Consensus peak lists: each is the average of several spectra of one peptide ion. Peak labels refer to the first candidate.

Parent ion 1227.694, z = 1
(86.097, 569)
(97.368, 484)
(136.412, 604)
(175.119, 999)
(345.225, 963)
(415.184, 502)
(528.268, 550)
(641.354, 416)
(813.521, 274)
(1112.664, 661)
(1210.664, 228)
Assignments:
175.119  y1
345.225  y3
1112.664  y10
86.097  imm. L/I
528.268  b5
415.184  b4
641.354  b6
813.521  y7
1210.664  p-NH3
Sequences that fit: {"DVAEILLEGLR": "firm"}
Molecular formula: C54H94N14O18
Bonds covered: 6 of 10
Organism: Escherichia coli
Residues the ladder does not order: V2-E4, L7-E8, G9-L10

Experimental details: Source species: Escherichia coli. Precursors were fragmented using HCD.